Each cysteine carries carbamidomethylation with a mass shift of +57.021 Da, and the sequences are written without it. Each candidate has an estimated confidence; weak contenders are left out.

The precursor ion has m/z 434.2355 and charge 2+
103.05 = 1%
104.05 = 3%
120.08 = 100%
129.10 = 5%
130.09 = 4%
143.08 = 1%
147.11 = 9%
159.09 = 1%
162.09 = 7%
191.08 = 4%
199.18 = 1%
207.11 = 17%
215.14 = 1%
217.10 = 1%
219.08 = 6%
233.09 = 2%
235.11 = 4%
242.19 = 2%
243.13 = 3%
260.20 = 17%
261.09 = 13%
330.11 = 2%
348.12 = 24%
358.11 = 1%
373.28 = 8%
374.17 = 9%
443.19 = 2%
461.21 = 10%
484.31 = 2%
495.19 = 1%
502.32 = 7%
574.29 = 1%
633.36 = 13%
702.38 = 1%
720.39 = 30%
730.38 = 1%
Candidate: FSMEILK (confidence 0.50) / FSMELLK (confidence 0.50)
Annotated peaks, assuming the first:
120.08  imm(F)
720.39  y6
348.12  internal-SME
207.11  a2
260.20  y2
633.36  y5
261.09  internal-ME
461.21  internal-SMEI
374.17  internal-MEI
147.11  y1
373.28  y3
502.32  y4
219.08  internal-SM
129.10  y1-H2O
235.11  b2
191.08  internal-SM-CO
130.09  y1-NH3
243.13  internal-EI
104.05  imm(M)
484.31  y4-H2O
242.19  y2-H2O
330.11  internal-SME-H2O
233.09  internal-ME-CO
215.14  internal-EI-CO
702.38  y6-H2O
495.19  b4
217.10  b2-H2O

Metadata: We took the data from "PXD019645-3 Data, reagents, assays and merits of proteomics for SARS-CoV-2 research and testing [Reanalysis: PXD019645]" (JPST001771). Conditions of this sample: material: cells. Protease: trypsin. Data were collected on Orbitrap Fusion Lumos.